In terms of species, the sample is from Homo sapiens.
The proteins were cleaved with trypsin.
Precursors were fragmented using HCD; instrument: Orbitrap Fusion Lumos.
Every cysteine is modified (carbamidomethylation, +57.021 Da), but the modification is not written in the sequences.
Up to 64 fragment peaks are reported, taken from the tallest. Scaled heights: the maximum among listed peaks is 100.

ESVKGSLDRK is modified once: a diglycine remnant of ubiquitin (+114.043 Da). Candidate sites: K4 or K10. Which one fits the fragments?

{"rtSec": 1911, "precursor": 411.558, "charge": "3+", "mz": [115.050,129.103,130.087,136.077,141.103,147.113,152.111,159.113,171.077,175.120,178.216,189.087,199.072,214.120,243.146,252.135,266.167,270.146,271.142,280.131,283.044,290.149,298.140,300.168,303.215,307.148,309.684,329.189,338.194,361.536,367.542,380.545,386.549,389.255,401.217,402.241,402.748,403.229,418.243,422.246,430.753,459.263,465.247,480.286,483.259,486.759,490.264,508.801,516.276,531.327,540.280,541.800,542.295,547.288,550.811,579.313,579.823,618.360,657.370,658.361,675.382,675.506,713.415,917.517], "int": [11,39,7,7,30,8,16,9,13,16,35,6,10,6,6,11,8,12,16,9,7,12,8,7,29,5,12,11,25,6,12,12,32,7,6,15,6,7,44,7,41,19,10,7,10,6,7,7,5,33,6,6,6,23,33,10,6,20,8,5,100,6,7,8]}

Position of the modification: K4. Written out: ESVK[+114.0429]GSLDRK. With the modification on K4 there is a fit to y3 at 418.243, y4 at 531.327 and y6 at 675.382; with it on K10 there is not.

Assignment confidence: 99%
Fragment matches:
129.103,y1-18
130.087,y1-17
147.113,y1
152.111,y2(2+)
189.087,a2
199.072,b2-18
266.167,y4(2+)
298.140,b3-18
300.168,internal-K[+114.0429]G
303.215,y2
309.684,y5(2+)
329.189,y6-18(2+)
338.194,y6(2+)
401.217,y3-17
418.243,y3
459.263,y7(2+)
508.801,y8(2+)
531.327,y4
540.280,b4-18
618.360,y5
657.370,y6-18
658.361,y6-17
675.382,y6
917.517,y7